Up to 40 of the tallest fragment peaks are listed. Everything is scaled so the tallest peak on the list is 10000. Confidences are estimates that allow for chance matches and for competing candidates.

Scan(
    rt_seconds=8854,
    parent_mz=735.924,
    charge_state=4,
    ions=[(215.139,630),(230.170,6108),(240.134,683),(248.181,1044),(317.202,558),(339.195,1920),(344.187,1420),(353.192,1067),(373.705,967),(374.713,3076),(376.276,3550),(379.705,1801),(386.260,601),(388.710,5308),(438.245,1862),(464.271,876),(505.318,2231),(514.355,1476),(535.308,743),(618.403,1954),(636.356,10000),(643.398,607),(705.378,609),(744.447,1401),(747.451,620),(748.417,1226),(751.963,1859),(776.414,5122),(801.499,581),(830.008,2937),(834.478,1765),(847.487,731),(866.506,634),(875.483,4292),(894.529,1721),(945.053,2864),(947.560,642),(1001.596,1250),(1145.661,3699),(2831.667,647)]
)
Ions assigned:
ion	m/z
whole tag	230.170
b6-CH4SO	776.414
b7-CH4SO	875.483
y8	1145.661
y1	376.276
y11++	830.008
y13++	945.053
y2	505.318
y3	618.403
y9++	751.963
y5	834.478
y12++	894.529
int. GVK(tmt)	514.355
y14++	1001.596
b2	464.271
b3	535.308
y6	947.560
y4	747.451
b5-CH4SO	705.378
int. EGVK(tmt)	643.398
y10++	801.499
b1	317.202
First choice: (tmt)-SFAM(ox)SAVITEGVK(tmt)PTLSELEK(tmt)
Estimated confidence: highly likely
Chemical formula: C123[13C]12H225N26[15N]3O40S
Monoisotopic mass: 2939.6498 Da
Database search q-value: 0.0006
From protein: Transcription elongation factor SPT5 (SUPT5H, O00267)
Position in protein: 375-395
Neutral mass: 2939.667 Da

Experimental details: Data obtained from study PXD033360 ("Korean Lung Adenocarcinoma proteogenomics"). The sample was taken from Homo sapiens. Sample conditions: material: lung tissue; clinical group: never-smoker lung adenocarcinoma without EGFR or ALK alteration; extract: tryptic peptides, high-pH reversed-phase fraction, global proteome; fraction: 10. The proteins underwent trypsin digestion. Tandem mass spectra were obtained on Q Exactive by means of HCD fragmentation.